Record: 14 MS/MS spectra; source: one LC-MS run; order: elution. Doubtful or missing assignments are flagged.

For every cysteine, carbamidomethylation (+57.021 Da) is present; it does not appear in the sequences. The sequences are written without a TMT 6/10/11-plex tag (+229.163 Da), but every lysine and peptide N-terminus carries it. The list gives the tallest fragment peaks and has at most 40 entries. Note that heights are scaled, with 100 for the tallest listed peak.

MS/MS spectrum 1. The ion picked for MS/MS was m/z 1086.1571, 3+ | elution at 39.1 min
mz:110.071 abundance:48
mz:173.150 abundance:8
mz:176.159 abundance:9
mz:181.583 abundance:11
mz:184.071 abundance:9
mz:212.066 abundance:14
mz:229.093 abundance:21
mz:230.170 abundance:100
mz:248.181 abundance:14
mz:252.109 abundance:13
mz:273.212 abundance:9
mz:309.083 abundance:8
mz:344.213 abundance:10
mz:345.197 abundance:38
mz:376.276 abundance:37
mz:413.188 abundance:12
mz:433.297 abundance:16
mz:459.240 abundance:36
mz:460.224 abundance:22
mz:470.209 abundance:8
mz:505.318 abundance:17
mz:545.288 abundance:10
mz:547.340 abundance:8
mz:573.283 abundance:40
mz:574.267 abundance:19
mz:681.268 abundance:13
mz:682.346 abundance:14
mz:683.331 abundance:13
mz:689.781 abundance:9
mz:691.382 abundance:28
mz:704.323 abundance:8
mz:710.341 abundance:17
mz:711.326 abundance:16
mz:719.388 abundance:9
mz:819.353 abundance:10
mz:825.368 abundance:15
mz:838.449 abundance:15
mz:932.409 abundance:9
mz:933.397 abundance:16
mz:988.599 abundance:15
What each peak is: {"230.17": "tag ion", "110.07": "immonium H", "573.28": "b3", "376.28": "y1", "459.24": "b2", "691.38": "y4", "710.34": "b4", "505.32": "y2", "838.45": "y5", "682.35": "a4", "545.29": "a3", "344.21": "b1"}
Ranked matches:
* NDNHNNNNNNISSSSSSSSNTFGEEK	90%
Modifications: only the fixed ones | Bond coverage: 8 of 25 | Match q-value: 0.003

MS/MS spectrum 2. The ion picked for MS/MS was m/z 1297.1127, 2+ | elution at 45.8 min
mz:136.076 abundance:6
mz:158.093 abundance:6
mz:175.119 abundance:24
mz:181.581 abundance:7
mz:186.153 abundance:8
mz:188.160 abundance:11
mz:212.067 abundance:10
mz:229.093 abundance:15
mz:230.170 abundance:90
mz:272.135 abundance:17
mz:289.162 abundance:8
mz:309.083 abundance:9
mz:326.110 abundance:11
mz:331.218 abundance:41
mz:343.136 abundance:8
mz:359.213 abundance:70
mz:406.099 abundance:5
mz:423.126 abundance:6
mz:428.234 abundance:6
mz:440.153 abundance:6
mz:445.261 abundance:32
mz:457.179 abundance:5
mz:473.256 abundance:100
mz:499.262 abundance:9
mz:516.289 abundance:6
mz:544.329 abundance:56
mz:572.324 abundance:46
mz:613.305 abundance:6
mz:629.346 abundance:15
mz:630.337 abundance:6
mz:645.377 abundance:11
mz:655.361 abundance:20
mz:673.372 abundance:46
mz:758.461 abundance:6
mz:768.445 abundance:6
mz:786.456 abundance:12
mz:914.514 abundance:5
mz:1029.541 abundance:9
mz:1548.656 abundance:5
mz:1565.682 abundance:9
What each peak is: {"473.26": "b2", "230.17": "tag ion", "359.21": "b1", "544.33": "a3", "572.32": "b3", "673.37": "b4", "331.22": "a1", "445.26": "a2", "175.12": "y1", "655.36": "b4-H2O", "272.14": "y2-NH3", "229.09": "internal-NN", "786.46": "b5", "645.38": "a4", "499.26": "y4-NH3", "1029.54": "b7", "289.16": "y2", "343.14": "internal-NNN", "136.08": "immonium Y", "613.31": "y5-NH3", "758.46": "a5", "158.09": "y1-NH3", "630.34": "y5", "516.29": "y4", "768.45": "b5-H2O", "914.51": "b6", "457.18": "internal-NNNN"}
Ranked matches:
* ENVTIQDNYSNNNNNNNINR	99%
Modifications: only the fixed ones | Bond coverage: 11 of 19 | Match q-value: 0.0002

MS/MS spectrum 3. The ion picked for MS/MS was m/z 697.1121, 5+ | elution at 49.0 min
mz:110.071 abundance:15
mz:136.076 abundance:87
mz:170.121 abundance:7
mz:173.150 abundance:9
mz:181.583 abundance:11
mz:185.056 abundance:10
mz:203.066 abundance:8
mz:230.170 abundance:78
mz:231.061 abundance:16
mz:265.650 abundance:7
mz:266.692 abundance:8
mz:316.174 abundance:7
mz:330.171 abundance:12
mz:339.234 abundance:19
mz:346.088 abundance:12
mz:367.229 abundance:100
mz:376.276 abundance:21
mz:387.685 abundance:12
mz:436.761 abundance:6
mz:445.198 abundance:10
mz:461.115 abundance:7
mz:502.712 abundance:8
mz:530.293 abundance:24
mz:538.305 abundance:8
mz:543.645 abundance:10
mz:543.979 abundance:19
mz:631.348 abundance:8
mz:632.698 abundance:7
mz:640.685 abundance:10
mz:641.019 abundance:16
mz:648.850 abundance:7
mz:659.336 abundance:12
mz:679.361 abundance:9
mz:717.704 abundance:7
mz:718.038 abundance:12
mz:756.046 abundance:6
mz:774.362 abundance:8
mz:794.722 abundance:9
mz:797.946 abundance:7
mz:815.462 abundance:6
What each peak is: {"367.23": "b1", "136.08": "immonium Y", "230.17": "tag ion", "530.29": "b2", "376.28": "y1", "339.23": "a1", "231.06": "internal-DD", "110.07": "immonium H", "659.34": "b3", "346.09": "internal-DDD", "387.69": "b4^2", "330.17": "b3^2", "445.20": "b5^2", "266.69": "y2^2", "203.07": "internal-DD-CO", "774.36": "b4", "502.71": "b6^2", "265.65": "b2^2", "461.12": "internal-DDDD", "436.76": "y5^2"}
Ranked matches:
* HYEDDDDDDDYQPPRHS(+79.97)SLPNERK	35%
* HYEDDDDDDDYQPPRHSS(+79.97)LPNERK	25%
* HYEDDDDDDDY(+79.97)QPPRHSSLPNERK	25%

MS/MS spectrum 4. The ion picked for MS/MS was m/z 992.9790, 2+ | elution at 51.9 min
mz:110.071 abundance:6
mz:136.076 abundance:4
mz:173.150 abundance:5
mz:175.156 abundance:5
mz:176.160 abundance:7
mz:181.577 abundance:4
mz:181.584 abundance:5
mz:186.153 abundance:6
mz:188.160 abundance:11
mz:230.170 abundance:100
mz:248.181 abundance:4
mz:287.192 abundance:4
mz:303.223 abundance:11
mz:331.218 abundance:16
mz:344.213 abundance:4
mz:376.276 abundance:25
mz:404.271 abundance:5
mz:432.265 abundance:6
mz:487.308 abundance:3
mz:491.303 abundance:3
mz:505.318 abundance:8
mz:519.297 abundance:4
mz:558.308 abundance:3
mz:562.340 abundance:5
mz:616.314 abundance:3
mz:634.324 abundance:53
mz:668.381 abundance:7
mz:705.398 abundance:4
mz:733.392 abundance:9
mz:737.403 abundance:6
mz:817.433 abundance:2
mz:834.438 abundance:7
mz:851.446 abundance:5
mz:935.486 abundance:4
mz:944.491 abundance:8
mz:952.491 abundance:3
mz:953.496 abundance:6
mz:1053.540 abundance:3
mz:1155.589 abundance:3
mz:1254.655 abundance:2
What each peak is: {"230.17": "tag ion", "634.32": "b4", "376.28": "y1", "331.22": "b1", "303.22": "a1", "733.39": "b5", "505.32": "y2", "668.38": "y3", "834.44": "b6", "737.40": "y4-H3PO4", "432.27": "b2", "404.27": "a2", "851.45": "y5-H3PO4", "935.49": "b7", "519.30": "b3", "136.08": "immonium Y", "705.40": "a5", "491.30": "a3", "616.31": "b4-H2O", "952.49": "y6-H3PO4", "487.31": "y2-H2O", "1053.54": "y7-H3PO4"}
Ranked matches:
* TTSDVTTTNS(+79.97)YEK	98%
Modifications: phosphorylation on S10 | Bond coverage: 10 of 12 | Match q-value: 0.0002

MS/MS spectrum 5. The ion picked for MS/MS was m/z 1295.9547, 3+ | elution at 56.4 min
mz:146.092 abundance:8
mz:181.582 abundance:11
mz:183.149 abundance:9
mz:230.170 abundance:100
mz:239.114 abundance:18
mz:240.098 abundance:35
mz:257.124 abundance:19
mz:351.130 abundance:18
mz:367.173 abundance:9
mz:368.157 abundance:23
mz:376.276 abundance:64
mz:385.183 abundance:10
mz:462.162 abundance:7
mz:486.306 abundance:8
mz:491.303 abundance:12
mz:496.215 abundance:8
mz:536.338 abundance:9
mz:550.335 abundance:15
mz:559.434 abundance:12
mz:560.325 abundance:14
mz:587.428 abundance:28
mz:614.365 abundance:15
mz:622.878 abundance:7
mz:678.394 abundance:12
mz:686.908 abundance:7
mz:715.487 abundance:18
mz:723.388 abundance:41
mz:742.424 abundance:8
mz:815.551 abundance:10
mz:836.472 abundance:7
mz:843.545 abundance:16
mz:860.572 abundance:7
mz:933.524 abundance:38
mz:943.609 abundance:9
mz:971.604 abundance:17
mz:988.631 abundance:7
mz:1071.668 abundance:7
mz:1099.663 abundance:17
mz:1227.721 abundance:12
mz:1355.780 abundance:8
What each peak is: {"230.17": "tag ion", "376.28": "y1", "723.39": "y4-H3PO4", "933.52": "y6-H3PO4", "587.43": "b1", "257.12": "internal-QQ", "715.49": "b2", "971.60": "b4", "1099.66": "b5", "843.55": "b3", "614.37": "b6^2", "550.34": "b5^2", "560.33": "y3-H3PO4", "559.43": "a1", "1227.72": "b6", "491.30": "y2", "678.39": "b7^2", "385.18": "internal-QQQ", "815.55": "a3", "943.61": "a4", "486.31": "b4^2", "1355.78": "b7", "742.42": "b8^2", "836.47": "y5-H3PO4", "1071.67": "a5"}
Ranked matches:
* KQQQQQQQQQQQQNDDEEEPIYS(+79.97)DK	99%
Modifications: phosphorylation on S23 | Bond coverage: 10 of 24

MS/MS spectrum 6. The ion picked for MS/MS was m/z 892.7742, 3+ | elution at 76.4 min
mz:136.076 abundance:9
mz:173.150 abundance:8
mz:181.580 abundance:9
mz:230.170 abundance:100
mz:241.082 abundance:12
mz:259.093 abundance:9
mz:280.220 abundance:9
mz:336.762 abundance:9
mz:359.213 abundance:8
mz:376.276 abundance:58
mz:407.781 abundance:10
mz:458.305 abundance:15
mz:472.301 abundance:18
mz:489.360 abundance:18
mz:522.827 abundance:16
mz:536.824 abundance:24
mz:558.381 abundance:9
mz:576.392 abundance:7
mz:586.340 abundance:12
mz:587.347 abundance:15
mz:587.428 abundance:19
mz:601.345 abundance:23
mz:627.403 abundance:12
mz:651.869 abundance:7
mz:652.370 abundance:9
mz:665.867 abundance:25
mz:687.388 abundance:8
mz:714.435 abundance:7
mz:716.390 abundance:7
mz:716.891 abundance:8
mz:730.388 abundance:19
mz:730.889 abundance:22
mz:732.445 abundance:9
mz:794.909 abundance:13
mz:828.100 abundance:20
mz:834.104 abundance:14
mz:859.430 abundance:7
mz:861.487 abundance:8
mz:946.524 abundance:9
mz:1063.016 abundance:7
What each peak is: {"230.17": "tag ion", "376.28": "y1", "665.87": "b7^2", "536.82": "b5^2", "601.35": "b6^2", "730.89": "b8^2 isotope", "587.43": "b1", "730.39": "b8^2", "489.36": "y2", "472.30": "b4^2", "794.91": "b9^2", "241.08": "internal-EE-H2O", "407.78": "b3^2", "558.38": "y3-H2O", "732.45": "y5-H3PO4", "259.09": "internal-EE", "861.49": "y6-H3PO4", "576.39": "y3", "859.43": "b10^2"}
Ranked matches:
* KINEEEEEEEESS(+79.97)SLK	50%
* KINEEEEEEEES(+79.97)SSLK	35%
* KINEEEEEEEESSS(+79.97)LK	10%

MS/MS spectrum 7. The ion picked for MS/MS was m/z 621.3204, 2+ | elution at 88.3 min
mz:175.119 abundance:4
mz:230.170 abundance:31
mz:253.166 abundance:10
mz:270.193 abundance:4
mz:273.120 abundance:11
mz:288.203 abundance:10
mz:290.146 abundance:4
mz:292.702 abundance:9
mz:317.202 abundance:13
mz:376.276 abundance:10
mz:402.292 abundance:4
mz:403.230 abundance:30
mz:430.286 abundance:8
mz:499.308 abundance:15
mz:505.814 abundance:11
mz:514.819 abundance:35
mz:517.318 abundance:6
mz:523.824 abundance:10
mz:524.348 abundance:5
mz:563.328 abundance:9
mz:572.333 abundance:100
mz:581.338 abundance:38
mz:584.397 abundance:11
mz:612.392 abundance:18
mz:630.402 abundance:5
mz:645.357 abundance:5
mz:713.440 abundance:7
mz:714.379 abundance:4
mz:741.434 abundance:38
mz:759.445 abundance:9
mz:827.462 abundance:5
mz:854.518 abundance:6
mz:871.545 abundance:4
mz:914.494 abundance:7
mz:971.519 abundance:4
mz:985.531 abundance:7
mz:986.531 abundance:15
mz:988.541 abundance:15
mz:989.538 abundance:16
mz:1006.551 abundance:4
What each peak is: {"572.33": "p-H3PO4^2", "230.17": "tag ion", "612.39": "b4-H3PO4", "499.31": "b3-H3PO4", "317.20": "b1", "288.20": "y2", "430.29": "b2", "827.46": "y7-H3PO4", "645.36": "y5", "714.38": "y6-H3PO4", "402.29": "a2", "270.19": "y2-H2O", "175.12": "y1"}
Ranked matches:
* SLS(+79.97)LDELR	99%
Modifications: phosphorylation on S3 | Bond coverage: 5 of 7 | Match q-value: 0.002

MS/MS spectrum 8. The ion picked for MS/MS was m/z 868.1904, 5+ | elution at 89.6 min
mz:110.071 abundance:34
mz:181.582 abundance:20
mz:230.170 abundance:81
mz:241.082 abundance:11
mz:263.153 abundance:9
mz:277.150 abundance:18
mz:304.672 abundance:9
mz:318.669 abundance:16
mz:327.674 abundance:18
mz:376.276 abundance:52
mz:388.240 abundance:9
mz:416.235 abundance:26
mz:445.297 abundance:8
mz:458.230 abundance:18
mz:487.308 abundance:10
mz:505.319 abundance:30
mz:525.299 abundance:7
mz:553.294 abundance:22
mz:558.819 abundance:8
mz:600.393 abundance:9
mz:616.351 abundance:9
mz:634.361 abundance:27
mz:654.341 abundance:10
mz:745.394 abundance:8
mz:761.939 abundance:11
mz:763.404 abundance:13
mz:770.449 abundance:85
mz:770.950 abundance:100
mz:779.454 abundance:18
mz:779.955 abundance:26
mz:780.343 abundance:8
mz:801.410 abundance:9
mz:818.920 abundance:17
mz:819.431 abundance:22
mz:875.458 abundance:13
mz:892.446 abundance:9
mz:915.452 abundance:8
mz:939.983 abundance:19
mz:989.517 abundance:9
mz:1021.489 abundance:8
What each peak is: {"230.17": "tag ion", "376.28": "y1", "110.07": "immonium H", "505.32": "y2", "634.36": "y3", "416.24": "b2", "553.29": "b3", "939.98": "y11^2", "327.67": "b4^2", "277.15": "b3^2", "458.23": "b6^2", "818.92": "y9^2", "318.67": "b4-H2O^2", "875.46": "y10^2", "763.40": "y4", "654.34": "b4", "487.31": "y2-H2O", "600.39": "internal-ELK", "989.52": "y12^2", "801.41": "b5", "892.45": "y5", "616.35": "y3-H2O", "388.24": "a2", "1021.49": "y6", "915.45": "b6", "745.39": "y4-H2O", "525.30": "a3"}
Ranked matches:
* GEHTFNMNM(+15.99)HNYNNNS(+79.97)EVELKEEEEEEEK	50%
* GEHTFNM(+15.99)NMHNYNNNS(+79.97)EVELKEEEEEEEK	35%
* GEHTFNM(+15.99)NMHNY(+79.97)NNNSEVELKEEEEEEEK	10%

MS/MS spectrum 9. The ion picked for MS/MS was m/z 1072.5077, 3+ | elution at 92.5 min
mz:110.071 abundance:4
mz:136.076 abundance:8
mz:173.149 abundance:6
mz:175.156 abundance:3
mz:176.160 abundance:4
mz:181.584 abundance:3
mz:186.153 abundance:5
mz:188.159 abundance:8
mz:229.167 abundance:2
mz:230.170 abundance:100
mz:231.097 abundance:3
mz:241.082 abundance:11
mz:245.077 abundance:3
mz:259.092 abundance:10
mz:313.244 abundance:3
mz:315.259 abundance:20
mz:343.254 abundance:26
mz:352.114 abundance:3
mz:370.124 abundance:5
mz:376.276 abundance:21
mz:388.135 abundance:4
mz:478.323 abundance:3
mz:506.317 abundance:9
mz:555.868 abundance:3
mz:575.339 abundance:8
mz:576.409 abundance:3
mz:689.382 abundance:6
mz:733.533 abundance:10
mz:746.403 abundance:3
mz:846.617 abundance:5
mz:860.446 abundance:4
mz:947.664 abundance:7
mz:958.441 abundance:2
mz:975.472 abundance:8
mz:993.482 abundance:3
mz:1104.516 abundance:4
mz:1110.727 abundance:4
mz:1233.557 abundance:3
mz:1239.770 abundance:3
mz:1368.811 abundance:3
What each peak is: {"230.17": "tag ion", "343.25": "b1", "376.28": "y1", "315.26": "a1", "241.08": "internal-EE-H2O", "259.09": "internal-EE", "733.53": "y2", "506.32": "b2", "975.47": "b7-H3PO4", "575.34": "b3-H3PO4", "136.08": "immonium Y", "947.66": "y4", "689.38": "b4-H3PO4", "846.62": "y3", "370.12": "internal-EEE-H2O", "1110.73": "y5", "860.45": "b6-H3PO4", "388.14": "internal-EEE", "1104.52": "b8-H3PO4", "746.40": "b5-H3PO4", "1233.56": "b9-H3PO4", "231.10": "internal-EE-CO", "555.87": "y5^2", "478.32": "a2", "1368.81": "y7", "1239.77": "y6", "245.08": "internal-DE"}
Ranked matches:
* IYS(+79.97)NGNDEEEEEEEEYTLKK	99%
Modifications: phosphorylation on S3 | Bond coverage: 9 of 19 | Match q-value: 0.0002

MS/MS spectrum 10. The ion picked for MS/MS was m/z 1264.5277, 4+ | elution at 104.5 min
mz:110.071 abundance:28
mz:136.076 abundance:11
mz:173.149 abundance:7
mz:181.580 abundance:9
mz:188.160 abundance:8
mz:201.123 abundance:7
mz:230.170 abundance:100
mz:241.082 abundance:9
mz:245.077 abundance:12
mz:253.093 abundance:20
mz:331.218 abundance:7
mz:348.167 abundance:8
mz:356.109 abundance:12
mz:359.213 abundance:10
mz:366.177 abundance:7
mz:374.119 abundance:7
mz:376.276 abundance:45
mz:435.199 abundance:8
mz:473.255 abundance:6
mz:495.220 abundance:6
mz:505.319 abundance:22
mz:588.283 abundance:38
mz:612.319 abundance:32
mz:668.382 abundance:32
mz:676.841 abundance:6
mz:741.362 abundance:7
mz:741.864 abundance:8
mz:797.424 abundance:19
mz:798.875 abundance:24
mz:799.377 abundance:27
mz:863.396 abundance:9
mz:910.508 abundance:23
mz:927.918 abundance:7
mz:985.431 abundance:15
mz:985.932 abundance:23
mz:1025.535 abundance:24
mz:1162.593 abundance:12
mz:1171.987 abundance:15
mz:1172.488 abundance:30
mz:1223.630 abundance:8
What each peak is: {"230.17": "tag ion", "376.28": "y1", "588.28": "b3", "668.38": "y3", "612.32": "b6^2", "1172.49": "b15^2 isotope", "110.07": "immonium H", "799.38": "b9^2 isotope", "798.88": "b9^2", "1025.54": "y6", "985.93": "b12^2 isotope", "910.51": "y5", "505.32": "y2", "253.09": "internal-HD", "797.42": "y4", "985.43": "b12^2", "1171.99": "b15^2", "245.08": "internal-DE", "356.11": "internal-DEE-H2O", "1162.59": "y7", "136.08": "immonium Y", "359.21": "b1", "863.40": "b10^2", "1223.63": "b6", "741.86": "b8^2 isotope", "331.22": "a1", "927.92": "b11^2", "374.12": "internal-DEE", "366.18": "internal-IHD", "741.36": "b8^2", "495.22": "internal-HDLE", "676.84": "b7^2", "473.26": "b2"}
Ranked matches:
* ENDKYDEEDEEDEEDIEEDNM(+15.99)NYMDS(+79.97)IHDLEYEK	40%
* ENDKYDEEDEEDEEDIEEDNMNY(+79.97)M(+15.99)DSIHDLEYEK	35%
* ENDKYDEEDEEDEEDIEEDNM(+15.99)NY(+79.97)MDSIHDLEYEK	25%

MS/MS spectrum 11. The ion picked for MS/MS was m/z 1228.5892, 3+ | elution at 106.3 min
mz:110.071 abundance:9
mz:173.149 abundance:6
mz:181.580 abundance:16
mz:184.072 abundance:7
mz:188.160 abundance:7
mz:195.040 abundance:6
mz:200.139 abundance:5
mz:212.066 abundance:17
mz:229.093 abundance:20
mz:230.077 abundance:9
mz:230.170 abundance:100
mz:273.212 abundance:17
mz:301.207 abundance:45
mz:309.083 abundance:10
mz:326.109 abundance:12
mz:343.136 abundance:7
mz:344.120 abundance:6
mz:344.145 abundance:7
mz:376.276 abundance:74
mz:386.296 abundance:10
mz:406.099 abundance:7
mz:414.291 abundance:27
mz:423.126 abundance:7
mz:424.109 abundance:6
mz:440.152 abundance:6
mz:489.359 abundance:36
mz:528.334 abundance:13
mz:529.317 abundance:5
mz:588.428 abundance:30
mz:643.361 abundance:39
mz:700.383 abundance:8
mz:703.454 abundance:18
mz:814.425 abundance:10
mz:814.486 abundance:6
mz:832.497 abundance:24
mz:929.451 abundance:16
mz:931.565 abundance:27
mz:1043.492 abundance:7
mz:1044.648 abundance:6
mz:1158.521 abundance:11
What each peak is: {"230.17": "tag ion", "376.28": "y1", "301.21": "b1", "643.36": "b4", "489.36": "y2", "588.43": "y3", "414.29": "b2", "931.57": "y6", "832.50": "y5", "229.09": "internal-NN", "703.45": "y4", "273.21": "a1", "929.45": "b7", "528.33": "b3", "1158.52": "b9", "386.30": "a2", "814.43": "b6", "230.08": "internal-ND", "700.38": "b5", "1043.49": "b8", "343.14": "internal-NNN", "344.15": "internal-VED", "344.12": "internal-NDN", "814.49": "y5-H2O", "1044.65": "y7"}
Ranked matches:
* AINDGNDNDNNNNNNINNNNNNIVEDVLK	99%
Modifications: only the fixed ones | Bond coverage: 16 of 28 | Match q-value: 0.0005

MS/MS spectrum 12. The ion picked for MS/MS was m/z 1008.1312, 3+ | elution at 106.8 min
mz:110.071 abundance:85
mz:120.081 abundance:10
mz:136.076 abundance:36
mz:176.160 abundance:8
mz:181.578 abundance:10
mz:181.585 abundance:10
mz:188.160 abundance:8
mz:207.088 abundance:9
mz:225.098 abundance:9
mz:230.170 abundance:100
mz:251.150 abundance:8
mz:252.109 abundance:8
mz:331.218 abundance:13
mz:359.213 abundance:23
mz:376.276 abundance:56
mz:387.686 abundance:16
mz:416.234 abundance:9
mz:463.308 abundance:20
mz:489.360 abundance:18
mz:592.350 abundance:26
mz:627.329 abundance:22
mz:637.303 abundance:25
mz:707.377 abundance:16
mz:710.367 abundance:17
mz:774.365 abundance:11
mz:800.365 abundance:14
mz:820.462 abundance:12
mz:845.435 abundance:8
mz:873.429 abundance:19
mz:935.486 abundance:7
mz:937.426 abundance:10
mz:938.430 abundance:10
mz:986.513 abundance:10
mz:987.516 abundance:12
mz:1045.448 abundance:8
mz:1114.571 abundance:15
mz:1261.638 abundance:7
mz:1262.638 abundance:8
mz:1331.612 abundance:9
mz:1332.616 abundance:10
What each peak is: {"230.17": "tag ion", "110.07": "immonium H", "376.28": "y1", "136.08": "immonium Y", "592.35": "y3", "359.21": "b1", "627.33": "b4", "463.31": "y2", "873.43": "b6-CH4SO", "710.37": "b5-CH4SO", "707.38": "y4", "1114.57": "b8-CH4SO", "331.22": "a1", "820.46": "y5", "987.52": "b7-CH4SO isotope", "774.37": "b5", "986.51": "b7-CH4SO", "120.08": "immonium F", "938.43": "b6 isotope", "937.43": "b6", "416.23": "b2", "251.15": "internal-LH", "1262.64": "b9-CH4SO isotope", "935.49": "y6", "1261.64": "b9-CH4SO"}
Ranked matches:
* EGPNM(+15.99)YIQFLHS(+79.97)SEEDIDESK	50%
* EGPNM(+15.99)YIQFLHSS(+79.97)EEDIDESK	40%

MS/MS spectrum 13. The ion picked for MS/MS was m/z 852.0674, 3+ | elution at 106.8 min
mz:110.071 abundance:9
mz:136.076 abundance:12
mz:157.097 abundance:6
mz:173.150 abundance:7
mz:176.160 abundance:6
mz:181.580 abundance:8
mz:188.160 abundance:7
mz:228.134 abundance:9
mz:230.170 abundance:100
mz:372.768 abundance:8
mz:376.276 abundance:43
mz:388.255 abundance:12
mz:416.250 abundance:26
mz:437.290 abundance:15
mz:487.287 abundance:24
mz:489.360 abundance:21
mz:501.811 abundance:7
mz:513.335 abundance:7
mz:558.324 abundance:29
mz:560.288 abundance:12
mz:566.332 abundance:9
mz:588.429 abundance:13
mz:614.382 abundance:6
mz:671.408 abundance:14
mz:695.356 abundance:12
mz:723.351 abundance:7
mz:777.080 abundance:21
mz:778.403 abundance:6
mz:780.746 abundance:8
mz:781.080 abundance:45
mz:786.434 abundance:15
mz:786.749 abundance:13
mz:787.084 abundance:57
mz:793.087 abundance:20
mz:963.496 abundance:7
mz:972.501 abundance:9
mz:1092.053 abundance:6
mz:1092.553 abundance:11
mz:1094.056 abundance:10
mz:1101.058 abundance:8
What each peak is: {"230.17": "tag ion", "376.28": "y1", "558.32": "b3", "416.25": "b1", "487.29": "b2", "489.36": "y2", "437.29": "y5^2", "786.43": "b5", "671.41": "b4", "588.43": "y3", "388.26": "a1", "566.33": "y7^2", "372.77": "y4^2", "501.81": "y6^2"}
Ranked matches:
* WAAIDS(+79.97)S(+79.97)SSEEEERVIK	20%
* WAAIDS(+79.97)SSS(+79.97)EEEERVIK	20%
* WAAIDS(+79.97)SS(+79.97)SEEEERVIK	20%
* WAAIDSS(+79.97)S(+79.97)SEEEERVIK	15%

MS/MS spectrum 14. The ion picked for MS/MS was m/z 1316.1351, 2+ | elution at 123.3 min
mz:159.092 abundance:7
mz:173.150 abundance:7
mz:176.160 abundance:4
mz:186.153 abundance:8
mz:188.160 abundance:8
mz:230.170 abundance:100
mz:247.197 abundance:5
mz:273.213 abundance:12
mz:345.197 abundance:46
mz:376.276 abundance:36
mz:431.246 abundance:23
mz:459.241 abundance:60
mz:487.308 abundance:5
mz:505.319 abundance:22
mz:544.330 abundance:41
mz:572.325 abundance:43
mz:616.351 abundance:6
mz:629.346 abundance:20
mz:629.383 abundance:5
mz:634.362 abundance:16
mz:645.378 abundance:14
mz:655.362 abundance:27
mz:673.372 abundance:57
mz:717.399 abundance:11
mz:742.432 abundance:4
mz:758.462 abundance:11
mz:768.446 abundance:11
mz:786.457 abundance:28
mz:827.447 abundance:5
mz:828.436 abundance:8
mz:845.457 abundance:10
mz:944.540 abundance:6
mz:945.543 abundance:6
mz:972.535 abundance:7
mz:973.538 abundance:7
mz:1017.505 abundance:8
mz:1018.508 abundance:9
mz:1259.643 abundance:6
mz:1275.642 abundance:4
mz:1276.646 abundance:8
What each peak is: {"230.17": "tag ion", "459.24": "b2", "673.37": "b4", "345.20": "b1", "572.33": "b3", "544.33": "a3", "376.28": "y1", "786.46": "b5", "655.36": "b4-H2O", "431.25": "a2", "505.32": "y2", "634.36": "y3", "645.38": "a4", "717.40": "y4-H3PO4", "768.45": "b5-H2O", "758.46": "a5", "845.46": "y5-H3PO4", "1018.51": "y7-H3PO4 isotope", "1017.51": "y7-H3PO4", "973.54": "b6 isotope", "972.54": "b6", "159.09": "immonium W", "616.35": "y3-H2O", "945.54": "a6 isotope", "944.54": "a6", "487.31": "y2-H2O", "1275.64": "b9"}
Ranked matches:
* DNLTLWTSDLQGDQT(+79.97)EEK	98%
Modifications: phosphorylation on T15 | Bond coverage: 10 of 17

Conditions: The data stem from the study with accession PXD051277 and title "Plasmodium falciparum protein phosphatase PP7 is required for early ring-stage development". Organism: Plasmodium falciparum 3D7. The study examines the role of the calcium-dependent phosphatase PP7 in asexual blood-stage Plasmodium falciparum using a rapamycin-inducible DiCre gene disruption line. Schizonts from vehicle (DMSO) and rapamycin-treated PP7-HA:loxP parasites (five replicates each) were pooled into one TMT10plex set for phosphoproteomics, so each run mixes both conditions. The sample: strain: 3D7 DiCre PP7-HA:loxP; material: schizonts (saponin-lysed parasite pellet); medium: RPMI 1640 with Albumax II in human erythrocytes; extract: SMOAC phosphopeptide enrichment, basic reversed-phase fractionation; tmt channels: vehicle (DMSO) vs rapamycin-induced PP7 disruption, 5 each; fraction: fraction 4. Proteins were subjected to digestion with trypsin. For these measurements the instrument was Orbitrap Eclipse and fragmentation was done by HCD.